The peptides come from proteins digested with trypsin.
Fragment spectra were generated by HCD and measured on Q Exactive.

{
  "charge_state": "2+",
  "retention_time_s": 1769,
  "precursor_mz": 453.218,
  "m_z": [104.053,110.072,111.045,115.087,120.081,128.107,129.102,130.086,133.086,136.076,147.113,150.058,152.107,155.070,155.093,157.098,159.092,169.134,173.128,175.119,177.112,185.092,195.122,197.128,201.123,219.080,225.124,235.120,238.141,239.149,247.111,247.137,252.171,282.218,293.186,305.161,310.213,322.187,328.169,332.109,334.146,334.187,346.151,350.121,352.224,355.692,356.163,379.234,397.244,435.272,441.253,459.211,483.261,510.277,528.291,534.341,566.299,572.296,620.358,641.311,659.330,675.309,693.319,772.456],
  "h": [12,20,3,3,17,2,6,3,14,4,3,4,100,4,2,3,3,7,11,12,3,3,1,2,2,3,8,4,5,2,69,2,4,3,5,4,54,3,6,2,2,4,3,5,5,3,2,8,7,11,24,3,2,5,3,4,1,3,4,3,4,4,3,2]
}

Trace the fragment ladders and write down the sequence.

Neutral mass 904.421 Da (precursor m/z 453.218, 2+).

y series (read from the C-terminus; start 19.018, water plus a proton):
y1 150.058: +131.040 = M
y2 247.111: +97.053 = P
y3 334.146: +87.035 = S
What remains between the final y ion and the whole peptide (MH+)? 571.28 = a gap of unknown composition

b ions in order from the N-terminus, measured from a proton (1.007):
b? 310.213: +309.206 = a gap of unknown composition
b? 441.253: +131.040 = M
b? 572.296: +131.043 = M
b? 659.330: +87.034 = S
From the end of the b ladder to the whole peptide (MH+, less water): 228.09 = a gap that fits M + P, or N + N (order open)

Result: {309.206}MMSPM, incomplete where a mass is shown.

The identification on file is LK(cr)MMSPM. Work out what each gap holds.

309.206 = LK(cr) (calculated 309.205)
Whole peptide: calculated 904.422 Da, measured 904.421.

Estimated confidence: 0.90
Marked peaks: imm(M) = 104.05 | y1 = 150.06 | y2 = 247.11 | a2 = 282.22 | b2-NH3 = 293.19 | b2 = 310.21 | internal-MMS-H2O = 332.11 | y3 = 334.15 | internal-MMS = 350.12 | b3 = 441.25 | internal-K(cr)MM = 459.21 | b4 = 572.30 | b5-H2O = 641.31 | b5 = 659.33